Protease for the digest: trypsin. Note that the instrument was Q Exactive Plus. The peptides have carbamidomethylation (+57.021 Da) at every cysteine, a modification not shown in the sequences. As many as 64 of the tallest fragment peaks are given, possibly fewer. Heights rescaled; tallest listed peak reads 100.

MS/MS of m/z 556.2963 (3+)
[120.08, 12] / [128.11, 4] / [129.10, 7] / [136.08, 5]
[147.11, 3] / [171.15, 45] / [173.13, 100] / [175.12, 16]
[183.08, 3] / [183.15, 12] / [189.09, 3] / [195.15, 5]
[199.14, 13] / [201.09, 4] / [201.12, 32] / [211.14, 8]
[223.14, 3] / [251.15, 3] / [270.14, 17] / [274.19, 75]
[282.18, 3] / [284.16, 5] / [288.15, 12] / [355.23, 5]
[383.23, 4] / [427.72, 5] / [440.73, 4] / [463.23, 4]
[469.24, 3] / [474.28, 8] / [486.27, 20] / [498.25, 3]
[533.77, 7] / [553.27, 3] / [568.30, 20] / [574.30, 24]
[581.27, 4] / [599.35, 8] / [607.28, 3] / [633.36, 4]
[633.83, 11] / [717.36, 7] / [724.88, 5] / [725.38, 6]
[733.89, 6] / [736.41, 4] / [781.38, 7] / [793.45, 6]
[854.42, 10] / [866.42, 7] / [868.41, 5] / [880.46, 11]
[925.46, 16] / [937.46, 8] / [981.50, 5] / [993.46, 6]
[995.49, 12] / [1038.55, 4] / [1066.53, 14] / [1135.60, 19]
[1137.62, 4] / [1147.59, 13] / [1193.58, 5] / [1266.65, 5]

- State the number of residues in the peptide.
  16 residues.

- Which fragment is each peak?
  175.12 y1 | 274.19 y2 | 486.27 y4 | 599.35 y5 | 736.41 y6 | 880.46 y8 | 440.73 y8^2 | 995.49 y9 | 498.25 y9^2 | 1066.53 y10 | 533.77 y10^2 | 1266.65 y12 | 633.83 y12^2 | 733.89 y14^2 | 201.12 b2 | 288.15 b3 | 469.24 y4-NH3 | 724.88 y14-H2O^2 | 270.14 b3-H2O | 383.23 b4-H2O | 173.13 a2 | 183.15 int(LP-CO) | 211.14 int(LP) | 251.15 int(HL) | 725.38 y14-H2O^2+i

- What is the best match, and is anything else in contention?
  SLSLSLADSGHLPDVR (confidence 99%)

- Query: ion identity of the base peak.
  Ion: a2. m/z: 173.13. Corresponds to the first 2 residues (SL), charge 1+, minus CO.

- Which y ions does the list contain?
  y1, y2, y4, y5, y6, y8, y9, y10, y12 and y14.

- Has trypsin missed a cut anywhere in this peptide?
  None.

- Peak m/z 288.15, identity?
  mz=288.15; ion=b3; description=the first 3 residues (SLS), charge 1+